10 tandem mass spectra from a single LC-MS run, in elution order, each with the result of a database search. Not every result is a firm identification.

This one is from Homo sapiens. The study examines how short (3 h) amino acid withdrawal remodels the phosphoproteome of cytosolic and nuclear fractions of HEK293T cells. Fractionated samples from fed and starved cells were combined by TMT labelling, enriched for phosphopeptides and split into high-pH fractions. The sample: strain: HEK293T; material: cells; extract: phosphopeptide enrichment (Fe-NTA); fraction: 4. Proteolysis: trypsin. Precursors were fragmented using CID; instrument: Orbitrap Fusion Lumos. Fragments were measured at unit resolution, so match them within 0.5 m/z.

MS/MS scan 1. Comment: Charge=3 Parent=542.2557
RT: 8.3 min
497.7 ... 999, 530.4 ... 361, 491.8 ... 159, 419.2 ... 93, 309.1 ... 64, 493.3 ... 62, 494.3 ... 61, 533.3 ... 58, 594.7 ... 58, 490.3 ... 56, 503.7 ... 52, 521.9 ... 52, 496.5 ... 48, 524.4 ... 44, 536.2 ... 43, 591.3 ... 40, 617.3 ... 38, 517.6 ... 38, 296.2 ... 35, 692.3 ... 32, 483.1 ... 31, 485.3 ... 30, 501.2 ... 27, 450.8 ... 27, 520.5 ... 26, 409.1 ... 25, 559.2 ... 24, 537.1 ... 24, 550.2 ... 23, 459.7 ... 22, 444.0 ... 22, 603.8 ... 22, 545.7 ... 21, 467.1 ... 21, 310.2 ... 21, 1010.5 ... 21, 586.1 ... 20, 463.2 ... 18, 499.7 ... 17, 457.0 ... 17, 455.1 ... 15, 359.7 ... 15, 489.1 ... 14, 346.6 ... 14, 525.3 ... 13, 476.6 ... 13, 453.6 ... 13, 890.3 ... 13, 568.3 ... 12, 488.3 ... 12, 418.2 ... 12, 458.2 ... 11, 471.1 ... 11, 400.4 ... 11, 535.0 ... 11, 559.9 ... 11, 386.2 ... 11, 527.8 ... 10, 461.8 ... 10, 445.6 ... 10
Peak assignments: 419.2 y3; 490.3 y4; 591.3 y5; 692.3 y6
Candidate peptides:
  (+229.16)-GPSS(+79.97)PPTTTAPM(+15.99)R (very likely)
Molecular formula: C62[13C]4H111N17[15N]O25PS

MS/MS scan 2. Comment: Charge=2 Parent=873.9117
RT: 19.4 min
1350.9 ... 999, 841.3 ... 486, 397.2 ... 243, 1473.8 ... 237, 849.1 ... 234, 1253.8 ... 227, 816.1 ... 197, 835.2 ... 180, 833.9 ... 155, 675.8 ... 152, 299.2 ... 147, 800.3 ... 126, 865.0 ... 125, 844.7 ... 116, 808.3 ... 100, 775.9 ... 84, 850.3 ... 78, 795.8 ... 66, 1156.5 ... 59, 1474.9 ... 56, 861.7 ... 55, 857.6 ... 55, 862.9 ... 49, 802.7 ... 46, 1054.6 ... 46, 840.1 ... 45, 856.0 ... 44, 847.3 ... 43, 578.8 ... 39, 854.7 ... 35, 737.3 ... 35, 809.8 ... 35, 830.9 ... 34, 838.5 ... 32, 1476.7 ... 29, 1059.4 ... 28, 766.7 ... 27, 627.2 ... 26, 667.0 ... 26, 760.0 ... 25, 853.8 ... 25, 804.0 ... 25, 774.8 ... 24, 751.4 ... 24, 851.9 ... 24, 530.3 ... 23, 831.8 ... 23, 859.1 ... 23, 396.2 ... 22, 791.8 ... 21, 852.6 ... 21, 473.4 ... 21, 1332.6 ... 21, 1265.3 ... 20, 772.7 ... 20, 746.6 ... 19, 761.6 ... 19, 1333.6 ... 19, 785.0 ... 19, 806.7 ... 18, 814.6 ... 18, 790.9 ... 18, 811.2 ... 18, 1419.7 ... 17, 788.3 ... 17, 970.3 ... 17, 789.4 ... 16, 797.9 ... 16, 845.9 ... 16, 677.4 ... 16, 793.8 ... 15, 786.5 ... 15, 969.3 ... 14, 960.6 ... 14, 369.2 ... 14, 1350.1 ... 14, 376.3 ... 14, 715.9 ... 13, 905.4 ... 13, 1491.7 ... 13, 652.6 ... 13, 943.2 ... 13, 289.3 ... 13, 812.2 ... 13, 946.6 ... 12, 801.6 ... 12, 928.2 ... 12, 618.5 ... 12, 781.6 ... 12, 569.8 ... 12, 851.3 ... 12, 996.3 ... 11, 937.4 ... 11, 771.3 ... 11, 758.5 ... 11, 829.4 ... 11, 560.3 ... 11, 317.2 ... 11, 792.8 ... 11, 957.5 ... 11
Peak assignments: 1059.4 y11; 530.3 y11^2+; 1156.5 y12; 578.8 y12^2+; 1253.8 y13; 1350.9 y14; 675.8 y14^2+; 397.2 b1; 1332.6 y14-18; 396.2 b2-98; 865.0 prec-18^2+; 1333.6 y14-18 isotope
Candidate peptides:
  (+229.16)-S(+79.97)PPPPGGGNLGMNSR (near certain)
Molecular formula: C67[13C]4H117N21[15N]O25PS

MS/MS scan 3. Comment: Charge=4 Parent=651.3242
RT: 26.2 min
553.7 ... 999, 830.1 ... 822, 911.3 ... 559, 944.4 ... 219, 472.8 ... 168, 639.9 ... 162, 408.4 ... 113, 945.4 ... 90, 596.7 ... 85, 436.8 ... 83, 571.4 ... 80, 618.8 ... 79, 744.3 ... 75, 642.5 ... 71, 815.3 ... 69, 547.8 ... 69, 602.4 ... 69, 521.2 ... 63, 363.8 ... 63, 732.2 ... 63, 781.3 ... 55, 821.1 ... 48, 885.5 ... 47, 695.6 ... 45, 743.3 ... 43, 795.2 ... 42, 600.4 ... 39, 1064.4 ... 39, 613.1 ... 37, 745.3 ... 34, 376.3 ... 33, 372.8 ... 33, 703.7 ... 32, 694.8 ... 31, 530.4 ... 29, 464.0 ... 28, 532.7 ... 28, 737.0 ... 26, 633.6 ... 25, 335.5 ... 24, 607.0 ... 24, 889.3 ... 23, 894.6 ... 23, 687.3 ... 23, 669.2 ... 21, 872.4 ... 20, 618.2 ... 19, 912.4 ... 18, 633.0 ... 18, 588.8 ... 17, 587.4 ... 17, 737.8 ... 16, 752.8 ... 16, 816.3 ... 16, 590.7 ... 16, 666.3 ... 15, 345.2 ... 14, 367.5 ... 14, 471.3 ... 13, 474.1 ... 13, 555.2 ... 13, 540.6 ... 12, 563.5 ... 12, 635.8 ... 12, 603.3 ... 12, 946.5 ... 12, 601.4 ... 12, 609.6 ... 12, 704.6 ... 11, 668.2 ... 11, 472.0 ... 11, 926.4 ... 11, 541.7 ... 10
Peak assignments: 376.3 y1; 830.1 y11^2+; 553.7 y11^3+; 894.6 y12^2+; 596.7 y12^3+; 600.4 b4; 687.3 b5; 744.3 b6; 815.3 b7; 408.4 b7^2+; 944.4 b8; 472.8 b8^2+; 601.4 b4 isotope; 745.3 b6 isotope; 816.3 b7 isotope; 945.4 b8 isotope
Candidate peptides:
  (+229.16)-AGLESGAEPGDGDS(+79.97)DTTK(+229.16)K(+229.16) (toss-up)
  (+229.16)-AGLESGAEPGDGDSDT(+79.97)TK(+229.16)K(+229.16) (long shot)
  (+229.16)-AGLESGAEPGDGDSDTT(+79.97)K(+229.16)K(+229.16) (long shot)
Positional isomers that this scan does not fully resolve.

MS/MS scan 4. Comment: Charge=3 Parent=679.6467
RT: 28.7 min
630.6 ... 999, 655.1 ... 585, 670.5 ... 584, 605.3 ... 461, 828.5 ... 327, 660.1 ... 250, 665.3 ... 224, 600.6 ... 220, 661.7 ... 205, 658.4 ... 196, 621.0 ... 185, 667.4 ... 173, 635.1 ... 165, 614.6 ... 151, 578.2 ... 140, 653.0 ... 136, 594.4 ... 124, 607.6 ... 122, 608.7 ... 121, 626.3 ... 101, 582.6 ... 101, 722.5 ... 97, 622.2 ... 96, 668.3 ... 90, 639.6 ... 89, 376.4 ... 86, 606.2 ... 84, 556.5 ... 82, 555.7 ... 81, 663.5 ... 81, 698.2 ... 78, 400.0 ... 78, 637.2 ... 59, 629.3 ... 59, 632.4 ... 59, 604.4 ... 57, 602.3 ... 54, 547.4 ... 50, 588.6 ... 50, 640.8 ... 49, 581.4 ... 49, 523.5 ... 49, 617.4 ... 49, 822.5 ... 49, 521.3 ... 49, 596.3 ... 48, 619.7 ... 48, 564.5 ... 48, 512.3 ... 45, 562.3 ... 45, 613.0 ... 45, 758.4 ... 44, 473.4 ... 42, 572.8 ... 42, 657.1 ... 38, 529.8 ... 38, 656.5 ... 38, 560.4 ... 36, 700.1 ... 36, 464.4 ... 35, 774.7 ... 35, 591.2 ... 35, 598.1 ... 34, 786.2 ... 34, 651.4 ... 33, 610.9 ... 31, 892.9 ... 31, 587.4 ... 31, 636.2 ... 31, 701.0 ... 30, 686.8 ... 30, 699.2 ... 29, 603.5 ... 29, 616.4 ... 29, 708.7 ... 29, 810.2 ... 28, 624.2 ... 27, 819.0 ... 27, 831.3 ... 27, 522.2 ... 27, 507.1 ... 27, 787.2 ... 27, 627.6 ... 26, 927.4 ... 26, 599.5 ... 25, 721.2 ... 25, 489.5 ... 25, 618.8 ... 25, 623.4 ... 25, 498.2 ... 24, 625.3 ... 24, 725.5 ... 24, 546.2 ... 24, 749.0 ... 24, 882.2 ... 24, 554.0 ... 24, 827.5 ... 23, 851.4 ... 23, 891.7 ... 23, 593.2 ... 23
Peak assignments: 578.2 y6; 665.3 y7; 828.5 y8; 927.4 y9; 670.5 y13^2+; 698.2 b4; 555.7 b8^2+; 605.3 b9^2+; 556.5 b9-98^2+; 699.2 b4 isotope
Candidate peptides:
  (+229.16)-SS(+79.97)TIPSNNVYSGGSMAR (toss-up)
  (+229.16)-SST(+79.97)IPSNNVYSGGSMAR (long shot)
  (+229.16)-S(+79.97)STIPSNNVYSGGSMAR (long shot)
Positional isomers that this scan does not fully resolve.

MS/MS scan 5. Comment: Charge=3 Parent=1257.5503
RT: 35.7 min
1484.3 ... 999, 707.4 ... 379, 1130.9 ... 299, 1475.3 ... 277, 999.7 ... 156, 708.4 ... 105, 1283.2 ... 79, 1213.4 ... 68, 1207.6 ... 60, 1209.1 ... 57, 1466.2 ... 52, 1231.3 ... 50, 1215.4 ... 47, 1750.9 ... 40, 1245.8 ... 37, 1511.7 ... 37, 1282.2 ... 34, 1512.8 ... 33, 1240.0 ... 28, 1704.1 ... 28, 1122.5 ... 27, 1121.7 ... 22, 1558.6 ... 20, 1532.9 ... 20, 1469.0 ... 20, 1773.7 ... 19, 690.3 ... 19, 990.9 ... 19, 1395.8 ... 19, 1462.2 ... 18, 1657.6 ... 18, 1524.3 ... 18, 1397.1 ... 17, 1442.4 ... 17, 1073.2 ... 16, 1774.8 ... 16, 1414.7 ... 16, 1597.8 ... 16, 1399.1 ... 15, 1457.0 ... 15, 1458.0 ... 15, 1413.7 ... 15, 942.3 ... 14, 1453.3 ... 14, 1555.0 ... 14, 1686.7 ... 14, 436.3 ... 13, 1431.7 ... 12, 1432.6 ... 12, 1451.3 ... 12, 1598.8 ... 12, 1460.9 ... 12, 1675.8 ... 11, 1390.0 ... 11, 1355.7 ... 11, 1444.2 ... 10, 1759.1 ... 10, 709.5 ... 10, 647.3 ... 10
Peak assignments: 707.4 y6; 1511.7 y14; 1209.1 y21^2+; 999.7 b17^2+; 1130.9 b19^2+; 1532.9 b27^2+; 1675.8 y16-98; 1121.7 b19-18^2+; 708.4 y6 isotope; 1512.8 y14 isotope
Candidate peptides:
  (+229.16)-LNSSSSSSSNSSNEREDFDSTSSSS(+79.97)STPPLQPR (long shot)
  (+229.16)-LNSSSSSSSNSSNEREDFDSTSS(+79.97)SSSTPPLQPR (long shot)
  (+229.16)-LNSSSSSSSNSSNEREDFDST(+79.97)SSSSSTPPLQPR (long shot)
  (+229.16)-LNSSSSSSSNSSNEREDFDS(+79.97)TSSSSSTPPLQPR (long shot)
Positional isomers that this scan does not fully resolve.

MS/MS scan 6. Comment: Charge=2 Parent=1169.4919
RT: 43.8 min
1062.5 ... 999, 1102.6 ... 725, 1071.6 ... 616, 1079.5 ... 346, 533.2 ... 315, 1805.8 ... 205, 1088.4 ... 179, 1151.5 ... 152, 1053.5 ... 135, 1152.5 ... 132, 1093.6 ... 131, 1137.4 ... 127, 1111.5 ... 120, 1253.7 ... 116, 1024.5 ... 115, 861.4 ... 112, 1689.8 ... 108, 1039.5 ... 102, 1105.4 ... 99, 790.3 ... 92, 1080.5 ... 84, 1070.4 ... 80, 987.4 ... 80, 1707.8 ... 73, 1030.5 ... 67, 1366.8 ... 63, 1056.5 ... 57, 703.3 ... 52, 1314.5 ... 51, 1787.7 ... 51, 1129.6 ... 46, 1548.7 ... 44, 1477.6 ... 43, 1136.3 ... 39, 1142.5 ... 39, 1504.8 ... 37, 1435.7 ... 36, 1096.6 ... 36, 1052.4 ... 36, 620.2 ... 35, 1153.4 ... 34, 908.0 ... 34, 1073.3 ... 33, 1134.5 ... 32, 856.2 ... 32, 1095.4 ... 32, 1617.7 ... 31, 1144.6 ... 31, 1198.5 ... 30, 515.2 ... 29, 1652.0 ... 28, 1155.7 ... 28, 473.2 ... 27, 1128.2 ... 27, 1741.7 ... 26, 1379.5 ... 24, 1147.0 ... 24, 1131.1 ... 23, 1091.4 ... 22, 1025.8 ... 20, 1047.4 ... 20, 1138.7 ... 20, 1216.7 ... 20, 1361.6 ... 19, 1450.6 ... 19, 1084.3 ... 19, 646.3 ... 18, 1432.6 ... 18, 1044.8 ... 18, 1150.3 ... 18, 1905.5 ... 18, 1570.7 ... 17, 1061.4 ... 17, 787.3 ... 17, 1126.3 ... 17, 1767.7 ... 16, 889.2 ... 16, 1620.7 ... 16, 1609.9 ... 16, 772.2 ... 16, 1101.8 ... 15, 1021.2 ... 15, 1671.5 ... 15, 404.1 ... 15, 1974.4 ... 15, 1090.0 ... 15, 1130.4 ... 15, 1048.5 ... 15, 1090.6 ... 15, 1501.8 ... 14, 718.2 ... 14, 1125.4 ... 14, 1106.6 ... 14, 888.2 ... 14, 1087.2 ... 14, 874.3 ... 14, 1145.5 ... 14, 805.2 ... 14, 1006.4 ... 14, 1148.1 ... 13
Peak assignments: 533.2 y5; 646.3 y6; 703.3 y7; 790.3 y8; 861.4 y9; 1024.5 y10; 1095.4 y11; 1152.5 y12; 1253.7 y13; 1314.5 b10; 1477.6 b11; 1548.7 b12; 1805.8 b15; 515.2 y5-18; 1134.5 y12-18; 1435.7 y15-98; 473.2 b3-98; 620.2 b4-98; 874.3 b6-98; 987.4 b7-98; 1088.4 b8-98; 1145.5 b9-98; 1379.5 b11-98; 1450.6 b12-98; 1617.7 b13-18; 1707.8 b15-98; 1787.7 b15-18; 1153.4 y12 isotope
Candidate peptides:
  (+229.16)-SSS(+79.97)M(+15.99)SS(+79.97)LTGAYASGIPSSSR (toss-up)
  (+229.16)-SS(+79.97)SM(+15.99)SS(+79.97)LTGAYASGIPSSSR (long shot)
  (+229.16)-S(+79.97)SSM(+15.99)SS(+79.97)LTGAYASGIPSSSR (long shot)
  (+229.16)-SSS(+79.97)M(+15.99)S(+79.97)SLTGAYASGIPSSSR (long shot)
Positional isomers that this scan does not fully resolve.

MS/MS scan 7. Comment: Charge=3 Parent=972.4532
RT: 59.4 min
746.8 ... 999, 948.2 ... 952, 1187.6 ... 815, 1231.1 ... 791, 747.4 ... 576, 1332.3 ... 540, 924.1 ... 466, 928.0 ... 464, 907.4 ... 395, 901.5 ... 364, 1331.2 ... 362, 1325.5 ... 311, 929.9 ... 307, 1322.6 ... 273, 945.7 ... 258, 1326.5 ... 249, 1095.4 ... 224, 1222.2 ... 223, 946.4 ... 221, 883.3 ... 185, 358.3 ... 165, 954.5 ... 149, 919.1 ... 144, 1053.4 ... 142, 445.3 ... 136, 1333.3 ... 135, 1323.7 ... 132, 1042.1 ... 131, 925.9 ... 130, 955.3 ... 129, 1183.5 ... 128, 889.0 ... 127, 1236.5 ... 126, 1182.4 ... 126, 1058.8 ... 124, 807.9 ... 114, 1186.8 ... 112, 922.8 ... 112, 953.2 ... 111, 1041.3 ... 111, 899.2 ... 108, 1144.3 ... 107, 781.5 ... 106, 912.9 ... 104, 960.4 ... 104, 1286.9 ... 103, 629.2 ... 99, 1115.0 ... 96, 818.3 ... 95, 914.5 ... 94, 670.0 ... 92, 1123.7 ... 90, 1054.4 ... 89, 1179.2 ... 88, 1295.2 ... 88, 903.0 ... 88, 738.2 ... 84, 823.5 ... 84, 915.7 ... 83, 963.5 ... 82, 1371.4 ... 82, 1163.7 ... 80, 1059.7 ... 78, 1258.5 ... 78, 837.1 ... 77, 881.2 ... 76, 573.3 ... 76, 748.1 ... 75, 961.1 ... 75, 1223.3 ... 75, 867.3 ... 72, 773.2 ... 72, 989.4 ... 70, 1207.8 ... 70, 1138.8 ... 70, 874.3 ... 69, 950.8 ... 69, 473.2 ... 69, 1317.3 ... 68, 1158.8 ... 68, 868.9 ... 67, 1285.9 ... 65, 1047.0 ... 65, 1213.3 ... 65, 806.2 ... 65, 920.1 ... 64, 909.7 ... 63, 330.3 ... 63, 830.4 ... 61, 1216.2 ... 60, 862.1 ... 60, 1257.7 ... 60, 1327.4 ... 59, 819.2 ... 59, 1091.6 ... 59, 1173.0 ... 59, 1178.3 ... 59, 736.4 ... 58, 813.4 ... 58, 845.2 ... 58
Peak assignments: 573.3 y5; 736.4 y6; 823.5 y7; 954.5 y8; 1053.4 y9; 1182.4 y10; 670.0 y11^2+; 746.8 y13^2+; 830.4 y14^2+; 1144.3 y20^2+; 1187.6 y21^2+; 1236.5 y22^2+; 358.3 b1; 445.3 b2; 813.4 b6; 1207.8 b20^2+; 1371.4 b23^2+; 781.5 y14-98^2+; 889.0 y16-98^2+; 1138.8 y21-98^2+; 1325.5 b11-98; 1158.8 b20-98^2+; 1258.5 b22-98^2+; 330.3 a1; 1095.4 y19^2+ or y20-98^2+; 1054.4 y9 isotope; 1326.5 b11-98 isotope
Candidate peptides:
  (+229.16)-QSPSPSEVSQS(+79.97)PGREVMSYAQAQR (very likely)
  (+229.16)-QSPSPSEVS(+79.97)QSPGREVMSYAQAQR (long shot)
Positional isomers that this scan does not fully resolve.
Molecular formula: C115[13C]4H193N35[15N]O45PS

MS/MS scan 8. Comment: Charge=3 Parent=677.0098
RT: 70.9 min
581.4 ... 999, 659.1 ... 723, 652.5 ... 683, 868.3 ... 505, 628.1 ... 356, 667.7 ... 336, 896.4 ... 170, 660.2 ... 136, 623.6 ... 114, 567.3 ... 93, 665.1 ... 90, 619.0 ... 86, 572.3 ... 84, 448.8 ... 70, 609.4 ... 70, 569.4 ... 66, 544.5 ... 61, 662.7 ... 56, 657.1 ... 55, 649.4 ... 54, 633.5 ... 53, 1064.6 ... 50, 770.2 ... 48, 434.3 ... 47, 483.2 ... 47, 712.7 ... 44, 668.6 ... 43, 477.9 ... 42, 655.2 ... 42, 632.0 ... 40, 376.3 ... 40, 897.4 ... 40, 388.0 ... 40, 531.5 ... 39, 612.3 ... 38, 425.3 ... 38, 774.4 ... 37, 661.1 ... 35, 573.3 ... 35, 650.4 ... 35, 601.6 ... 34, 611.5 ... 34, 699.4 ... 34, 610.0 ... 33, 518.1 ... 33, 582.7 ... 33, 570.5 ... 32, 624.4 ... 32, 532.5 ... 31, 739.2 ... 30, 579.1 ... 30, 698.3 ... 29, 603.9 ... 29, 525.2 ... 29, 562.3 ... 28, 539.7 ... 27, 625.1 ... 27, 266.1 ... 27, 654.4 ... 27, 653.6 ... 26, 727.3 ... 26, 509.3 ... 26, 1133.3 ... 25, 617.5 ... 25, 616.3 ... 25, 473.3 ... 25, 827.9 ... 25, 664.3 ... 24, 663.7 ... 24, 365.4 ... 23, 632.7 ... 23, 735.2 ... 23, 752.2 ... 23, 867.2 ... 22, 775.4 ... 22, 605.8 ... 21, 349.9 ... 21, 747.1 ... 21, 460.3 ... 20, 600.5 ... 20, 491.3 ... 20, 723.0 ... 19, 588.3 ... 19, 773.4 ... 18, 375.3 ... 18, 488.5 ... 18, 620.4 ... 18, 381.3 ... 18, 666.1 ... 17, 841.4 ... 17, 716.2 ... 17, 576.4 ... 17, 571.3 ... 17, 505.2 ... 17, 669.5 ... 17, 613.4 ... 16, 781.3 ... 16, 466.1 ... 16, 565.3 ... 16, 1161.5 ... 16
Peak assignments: 698.3 y6; 896.4 y8; 1064.6 y10; 581.4 y11^2+; 739.2 b5; 868.3 b6; 1133.3 b9; 572.3 y11-18^2+; 567.3 b9^2+ or b3-18; 897.4 y8 isotope
Candidate peptides:
  (+229.16)-SS(+79.97)TGPEPPAPTPLLAER (toss-up)
  (+229.16)-S(+79.97)STGPEPPAPTPLLAER (long shot)
  (+229.16)-SST(+79.97)GPEPPAPTPLLAER (long shot)
Positional isomers that this scan does not fully resolve.

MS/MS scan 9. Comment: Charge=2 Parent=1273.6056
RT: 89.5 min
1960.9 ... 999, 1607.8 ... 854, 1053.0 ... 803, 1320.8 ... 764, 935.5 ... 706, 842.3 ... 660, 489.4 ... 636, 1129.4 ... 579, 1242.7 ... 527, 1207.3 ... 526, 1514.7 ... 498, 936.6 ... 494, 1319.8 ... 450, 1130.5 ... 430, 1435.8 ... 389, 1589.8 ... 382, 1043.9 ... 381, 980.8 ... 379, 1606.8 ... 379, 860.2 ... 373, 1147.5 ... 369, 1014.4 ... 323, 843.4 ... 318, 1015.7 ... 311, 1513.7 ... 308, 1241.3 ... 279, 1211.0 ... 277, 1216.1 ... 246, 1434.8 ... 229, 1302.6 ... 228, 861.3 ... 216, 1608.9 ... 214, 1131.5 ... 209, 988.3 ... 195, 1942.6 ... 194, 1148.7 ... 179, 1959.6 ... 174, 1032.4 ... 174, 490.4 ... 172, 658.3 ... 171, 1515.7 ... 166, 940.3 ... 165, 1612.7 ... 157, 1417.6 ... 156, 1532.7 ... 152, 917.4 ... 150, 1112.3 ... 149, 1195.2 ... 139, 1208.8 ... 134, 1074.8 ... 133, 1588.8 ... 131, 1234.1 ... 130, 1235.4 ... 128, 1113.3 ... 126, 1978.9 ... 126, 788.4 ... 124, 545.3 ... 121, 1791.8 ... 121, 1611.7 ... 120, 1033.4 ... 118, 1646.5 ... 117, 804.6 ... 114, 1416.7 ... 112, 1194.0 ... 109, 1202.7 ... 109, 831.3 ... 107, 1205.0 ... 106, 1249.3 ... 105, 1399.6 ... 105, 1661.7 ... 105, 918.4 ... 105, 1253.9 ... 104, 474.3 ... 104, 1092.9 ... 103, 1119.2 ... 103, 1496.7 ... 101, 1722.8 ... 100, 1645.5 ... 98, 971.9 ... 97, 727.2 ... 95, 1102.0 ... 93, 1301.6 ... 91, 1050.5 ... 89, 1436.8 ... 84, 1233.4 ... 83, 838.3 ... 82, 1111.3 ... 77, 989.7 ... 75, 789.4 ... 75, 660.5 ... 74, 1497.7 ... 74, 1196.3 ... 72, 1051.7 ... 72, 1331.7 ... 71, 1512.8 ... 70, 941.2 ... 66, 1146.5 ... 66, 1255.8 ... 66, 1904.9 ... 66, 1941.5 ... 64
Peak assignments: 489.4 y2; 788.4 y5; 935.5 y6; 1050.5 y7; 1319.8 y9; 660.5 y9^2+; 1434.8 y10; 1606.8 y12; 474.3 b2; 545.3 b3; 658.3 b4; 940.3 b6; 1112.3 b8; 1496.7 b11; 1611.7 b12; 1942.6 b15; 1532.7 y11-17; 1588.8 y12-18; 727.2 b5-98; 842.3 b6-98; 1014.4 b8-98; 1129.4 b9-98; 1242.7 b10-98; 1513.7 b12-98; 980.8 b16-98^2+; 490.4 y2 isotope; 789.4 y5 isotope; 843.4 b6-98 isotope; 936.6 y6 isotope; 941.2 b6 isotope; 1051.7 y7 isotope; 1113.3 b8 isotope; 1130.5 b9-98 isotope; 1497.7 b11 isotope
Candidate peptides:
  (+229.16)-DEALS(+79.97)DGDDLRDFPSDLK(+229.16) (near certain)
Molecular formula: C100[13C]8H171N24[15N]2O42P

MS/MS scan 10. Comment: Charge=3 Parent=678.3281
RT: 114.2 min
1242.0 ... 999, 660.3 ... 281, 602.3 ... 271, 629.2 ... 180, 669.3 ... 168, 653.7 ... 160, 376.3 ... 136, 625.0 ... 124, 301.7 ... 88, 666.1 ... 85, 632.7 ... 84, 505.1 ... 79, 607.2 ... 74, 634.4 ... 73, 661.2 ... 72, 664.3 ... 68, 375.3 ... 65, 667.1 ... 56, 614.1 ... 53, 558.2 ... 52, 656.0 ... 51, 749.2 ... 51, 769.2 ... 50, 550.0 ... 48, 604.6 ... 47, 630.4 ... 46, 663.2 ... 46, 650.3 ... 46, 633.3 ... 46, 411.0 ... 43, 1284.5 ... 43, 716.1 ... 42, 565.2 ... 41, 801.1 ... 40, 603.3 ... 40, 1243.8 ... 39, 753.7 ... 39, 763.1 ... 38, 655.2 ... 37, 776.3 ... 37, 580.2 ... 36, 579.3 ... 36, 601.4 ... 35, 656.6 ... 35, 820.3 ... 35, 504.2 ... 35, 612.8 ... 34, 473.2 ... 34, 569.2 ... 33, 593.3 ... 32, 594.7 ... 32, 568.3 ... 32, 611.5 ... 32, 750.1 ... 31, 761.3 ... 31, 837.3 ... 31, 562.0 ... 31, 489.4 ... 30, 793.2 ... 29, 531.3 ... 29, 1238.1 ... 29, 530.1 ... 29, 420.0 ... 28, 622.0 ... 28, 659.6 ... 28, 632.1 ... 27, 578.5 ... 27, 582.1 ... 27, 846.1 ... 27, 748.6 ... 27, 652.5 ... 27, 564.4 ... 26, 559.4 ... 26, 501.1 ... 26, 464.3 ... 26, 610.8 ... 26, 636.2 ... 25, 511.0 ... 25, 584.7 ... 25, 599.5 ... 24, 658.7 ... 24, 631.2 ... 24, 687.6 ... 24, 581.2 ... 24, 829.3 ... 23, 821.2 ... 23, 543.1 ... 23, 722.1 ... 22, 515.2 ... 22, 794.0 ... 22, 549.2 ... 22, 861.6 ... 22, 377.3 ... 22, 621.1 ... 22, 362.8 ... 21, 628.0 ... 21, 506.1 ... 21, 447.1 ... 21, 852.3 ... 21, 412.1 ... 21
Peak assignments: 376.3 y1; 505.1 y2; 602.3 y3; 301.7 y3^2+; 749.2 y4; 632.7 y9^2+; 769.2 b6; 1284.5 b11; 377.3 y1 isotope; 506.1 y2 isotope; 603.3 y3 isotope; 750.1 y4 isotope
Candidate peptides:
  (+42.01)-ADLS(+79.97)FIEDTVAFPEK(+229.16) (near certain)
Molecular formula: C87[13C]4H139N17[15N]O32P